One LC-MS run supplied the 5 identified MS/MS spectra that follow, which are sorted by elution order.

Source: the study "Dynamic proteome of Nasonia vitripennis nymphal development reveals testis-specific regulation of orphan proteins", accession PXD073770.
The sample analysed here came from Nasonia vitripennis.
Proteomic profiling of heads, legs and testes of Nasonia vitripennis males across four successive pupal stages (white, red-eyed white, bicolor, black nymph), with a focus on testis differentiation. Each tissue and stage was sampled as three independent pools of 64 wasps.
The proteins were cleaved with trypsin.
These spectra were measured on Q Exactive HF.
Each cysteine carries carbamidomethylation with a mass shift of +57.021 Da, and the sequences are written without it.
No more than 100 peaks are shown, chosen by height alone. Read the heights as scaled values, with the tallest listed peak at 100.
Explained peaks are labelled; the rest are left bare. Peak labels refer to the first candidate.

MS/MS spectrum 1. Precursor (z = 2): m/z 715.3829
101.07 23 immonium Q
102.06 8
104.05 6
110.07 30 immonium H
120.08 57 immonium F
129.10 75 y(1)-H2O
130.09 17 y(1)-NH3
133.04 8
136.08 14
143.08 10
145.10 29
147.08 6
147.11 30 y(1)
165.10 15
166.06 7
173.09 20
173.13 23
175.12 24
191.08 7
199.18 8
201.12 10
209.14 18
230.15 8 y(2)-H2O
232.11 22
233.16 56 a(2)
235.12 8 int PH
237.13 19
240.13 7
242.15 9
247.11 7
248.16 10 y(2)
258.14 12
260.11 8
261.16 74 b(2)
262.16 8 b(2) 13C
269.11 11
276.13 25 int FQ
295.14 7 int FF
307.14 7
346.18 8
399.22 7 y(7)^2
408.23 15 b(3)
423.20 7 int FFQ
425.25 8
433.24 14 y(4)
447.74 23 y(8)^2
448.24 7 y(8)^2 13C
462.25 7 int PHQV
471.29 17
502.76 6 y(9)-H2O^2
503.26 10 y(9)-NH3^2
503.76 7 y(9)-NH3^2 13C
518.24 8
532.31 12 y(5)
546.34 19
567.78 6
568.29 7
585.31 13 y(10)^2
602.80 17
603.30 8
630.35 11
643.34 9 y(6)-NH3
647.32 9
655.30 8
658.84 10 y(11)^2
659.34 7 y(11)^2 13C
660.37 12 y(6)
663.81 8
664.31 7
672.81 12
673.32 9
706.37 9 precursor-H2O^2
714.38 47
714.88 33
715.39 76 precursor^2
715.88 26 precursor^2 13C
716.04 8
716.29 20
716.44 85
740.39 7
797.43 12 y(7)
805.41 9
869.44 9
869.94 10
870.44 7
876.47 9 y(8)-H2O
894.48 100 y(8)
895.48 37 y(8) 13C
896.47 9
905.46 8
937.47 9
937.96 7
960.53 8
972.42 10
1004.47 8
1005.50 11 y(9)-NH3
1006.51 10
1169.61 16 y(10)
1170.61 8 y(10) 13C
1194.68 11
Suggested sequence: LFFQPHQVGQTK
Certainty: 99%
Also possible: n/a
Calculated mass: 1428.7514 Da | Mass error: -0.1 ppm | Matched intensity: 53% | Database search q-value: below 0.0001

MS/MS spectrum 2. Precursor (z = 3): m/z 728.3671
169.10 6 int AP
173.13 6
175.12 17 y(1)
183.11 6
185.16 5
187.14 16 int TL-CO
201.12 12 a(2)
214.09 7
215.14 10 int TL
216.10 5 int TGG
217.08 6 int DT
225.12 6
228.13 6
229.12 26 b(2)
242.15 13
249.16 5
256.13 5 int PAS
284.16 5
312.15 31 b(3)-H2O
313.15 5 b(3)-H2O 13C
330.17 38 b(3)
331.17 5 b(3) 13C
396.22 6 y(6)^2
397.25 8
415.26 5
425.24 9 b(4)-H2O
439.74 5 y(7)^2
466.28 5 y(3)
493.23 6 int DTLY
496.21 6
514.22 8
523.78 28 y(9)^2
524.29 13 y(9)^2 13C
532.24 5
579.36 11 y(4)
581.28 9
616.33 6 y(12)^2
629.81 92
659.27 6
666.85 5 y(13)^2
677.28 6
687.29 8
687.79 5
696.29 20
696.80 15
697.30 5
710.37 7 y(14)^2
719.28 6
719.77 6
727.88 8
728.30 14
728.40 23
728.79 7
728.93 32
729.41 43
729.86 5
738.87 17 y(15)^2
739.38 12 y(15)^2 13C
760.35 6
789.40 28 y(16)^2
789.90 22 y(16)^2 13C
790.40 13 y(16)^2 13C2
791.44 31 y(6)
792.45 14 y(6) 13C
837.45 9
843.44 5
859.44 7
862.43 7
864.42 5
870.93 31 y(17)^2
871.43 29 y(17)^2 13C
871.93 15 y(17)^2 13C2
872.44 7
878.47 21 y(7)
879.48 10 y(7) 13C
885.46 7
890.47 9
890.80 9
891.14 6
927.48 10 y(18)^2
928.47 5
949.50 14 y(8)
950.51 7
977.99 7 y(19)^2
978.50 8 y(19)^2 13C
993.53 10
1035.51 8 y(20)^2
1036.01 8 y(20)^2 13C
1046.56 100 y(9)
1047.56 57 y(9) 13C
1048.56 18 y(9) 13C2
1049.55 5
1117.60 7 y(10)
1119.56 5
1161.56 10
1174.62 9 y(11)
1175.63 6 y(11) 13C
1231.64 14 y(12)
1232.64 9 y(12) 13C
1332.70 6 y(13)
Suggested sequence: IDTLYTGSTGGAPASPDLYKR
Certainty: 90%
Also possible: n/a
Calculated mass: 2182.0906 Da | Mass error: -5.1 ppm | Matched intensity: 61% | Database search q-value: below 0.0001

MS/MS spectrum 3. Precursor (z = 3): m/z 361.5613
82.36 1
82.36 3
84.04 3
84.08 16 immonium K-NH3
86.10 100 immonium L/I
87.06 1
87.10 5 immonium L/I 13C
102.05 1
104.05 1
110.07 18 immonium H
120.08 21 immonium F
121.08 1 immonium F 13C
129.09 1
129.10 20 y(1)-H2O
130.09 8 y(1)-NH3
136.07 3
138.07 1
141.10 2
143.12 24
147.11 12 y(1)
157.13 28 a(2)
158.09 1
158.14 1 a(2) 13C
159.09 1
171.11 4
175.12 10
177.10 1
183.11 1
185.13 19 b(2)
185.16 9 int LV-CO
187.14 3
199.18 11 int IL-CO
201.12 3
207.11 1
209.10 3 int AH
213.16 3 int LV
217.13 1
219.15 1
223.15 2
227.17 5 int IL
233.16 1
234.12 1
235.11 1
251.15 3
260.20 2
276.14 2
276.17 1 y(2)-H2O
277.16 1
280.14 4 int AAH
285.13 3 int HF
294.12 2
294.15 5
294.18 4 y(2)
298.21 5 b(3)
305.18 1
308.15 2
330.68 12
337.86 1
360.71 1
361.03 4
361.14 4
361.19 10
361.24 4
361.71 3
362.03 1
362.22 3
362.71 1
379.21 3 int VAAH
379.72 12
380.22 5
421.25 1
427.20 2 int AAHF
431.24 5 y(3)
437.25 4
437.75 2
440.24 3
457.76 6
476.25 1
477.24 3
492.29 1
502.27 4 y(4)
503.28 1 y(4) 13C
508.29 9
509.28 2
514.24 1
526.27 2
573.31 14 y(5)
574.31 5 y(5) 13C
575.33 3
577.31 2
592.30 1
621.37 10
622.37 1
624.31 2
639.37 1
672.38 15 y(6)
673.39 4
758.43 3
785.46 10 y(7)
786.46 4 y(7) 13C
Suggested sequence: IAILVAAHFK
Certainty: 99%
Also possible: n/a
Calculated mass: 1081.6648 Da | Mass error: -2.5 ppm | Matched intensity: 62% | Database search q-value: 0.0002
Apparently also in the isolation window: GLGVHLSFVR/3 at m/z 362.21, with 171.11 -> b(2) | 175.12 -> y(1) | 421.25 -> y(3) | 508.29 -> y(4) | 621.37 -> y(5) | 758.43 -> y(6)

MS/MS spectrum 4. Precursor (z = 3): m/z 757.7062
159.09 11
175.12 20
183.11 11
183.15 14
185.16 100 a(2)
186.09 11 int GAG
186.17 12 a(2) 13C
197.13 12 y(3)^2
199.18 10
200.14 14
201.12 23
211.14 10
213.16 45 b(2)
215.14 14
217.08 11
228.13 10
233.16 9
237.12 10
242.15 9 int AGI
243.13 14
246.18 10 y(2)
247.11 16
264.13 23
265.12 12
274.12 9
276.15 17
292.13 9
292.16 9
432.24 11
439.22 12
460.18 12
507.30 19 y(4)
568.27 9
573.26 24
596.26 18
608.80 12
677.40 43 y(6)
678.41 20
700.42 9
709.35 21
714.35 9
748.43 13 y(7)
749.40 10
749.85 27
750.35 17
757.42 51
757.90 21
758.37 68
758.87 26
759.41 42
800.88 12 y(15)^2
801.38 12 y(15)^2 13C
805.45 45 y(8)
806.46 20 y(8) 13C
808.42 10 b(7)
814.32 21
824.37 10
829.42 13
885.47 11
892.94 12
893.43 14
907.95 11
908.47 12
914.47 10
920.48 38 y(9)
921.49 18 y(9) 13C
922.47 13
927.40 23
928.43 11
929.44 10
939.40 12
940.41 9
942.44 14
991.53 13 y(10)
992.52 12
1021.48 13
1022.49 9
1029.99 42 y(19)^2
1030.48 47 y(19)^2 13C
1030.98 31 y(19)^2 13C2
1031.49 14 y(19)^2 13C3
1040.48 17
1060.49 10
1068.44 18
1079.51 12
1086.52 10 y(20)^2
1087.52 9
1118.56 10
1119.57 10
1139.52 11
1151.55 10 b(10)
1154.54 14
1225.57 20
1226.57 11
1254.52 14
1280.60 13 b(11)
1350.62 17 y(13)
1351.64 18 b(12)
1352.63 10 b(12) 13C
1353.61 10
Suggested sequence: VLSEIEHIDDEADGAGINFVK
Certainty: 99%
Also possible: n/a
Calculated mass: 2270.1067 Da | Mass error: -4.3 ppm | Matched intensity: 37% | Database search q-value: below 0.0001

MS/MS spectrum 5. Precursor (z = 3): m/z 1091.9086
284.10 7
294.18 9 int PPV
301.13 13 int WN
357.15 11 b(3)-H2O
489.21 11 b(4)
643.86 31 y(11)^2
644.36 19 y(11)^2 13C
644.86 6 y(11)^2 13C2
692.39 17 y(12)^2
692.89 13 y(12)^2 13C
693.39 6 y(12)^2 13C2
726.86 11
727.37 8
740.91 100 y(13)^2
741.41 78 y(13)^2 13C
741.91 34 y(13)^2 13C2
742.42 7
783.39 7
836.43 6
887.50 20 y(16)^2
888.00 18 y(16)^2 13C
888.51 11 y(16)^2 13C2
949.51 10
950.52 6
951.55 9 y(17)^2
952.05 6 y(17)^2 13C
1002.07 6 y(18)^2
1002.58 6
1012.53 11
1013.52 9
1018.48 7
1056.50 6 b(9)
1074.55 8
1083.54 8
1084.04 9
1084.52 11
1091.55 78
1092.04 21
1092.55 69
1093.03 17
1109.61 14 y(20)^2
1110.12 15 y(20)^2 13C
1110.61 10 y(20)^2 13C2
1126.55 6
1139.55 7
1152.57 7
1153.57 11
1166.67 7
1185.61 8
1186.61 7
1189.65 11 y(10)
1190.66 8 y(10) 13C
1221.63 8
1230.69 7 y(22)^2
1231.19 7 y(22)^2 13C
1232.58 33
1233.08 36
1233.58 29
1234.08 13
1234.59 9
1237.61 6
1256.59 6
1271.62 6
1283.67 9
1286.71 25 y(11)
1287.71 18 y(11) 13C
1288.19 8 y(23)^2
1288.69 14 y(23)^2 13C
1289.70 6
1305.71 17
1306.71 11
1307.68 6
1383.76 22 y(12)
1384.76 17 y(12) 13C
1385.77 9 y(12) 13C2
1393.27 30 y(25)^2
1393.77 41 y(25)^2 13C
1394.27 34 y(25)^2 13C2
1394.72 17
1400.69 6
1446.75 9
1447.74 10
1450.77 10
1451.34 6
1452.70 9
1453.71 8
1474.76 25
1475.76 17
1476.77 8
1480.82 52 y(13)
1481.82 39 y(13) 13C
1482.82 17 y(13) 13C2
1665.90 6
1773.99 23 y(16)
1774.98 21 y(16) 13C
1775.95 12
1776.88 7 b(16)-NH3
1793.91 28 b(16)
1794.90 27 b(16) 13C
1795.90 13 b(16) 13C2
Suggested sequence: TSWNPLDELSQTKPPVPPPPQVTQTQFIK
Certainty: 99%
Also possible: n/a
Calculated mass: 3272.7081 Da | Mass error: -1.3 ppm | Matched intensity: 57% | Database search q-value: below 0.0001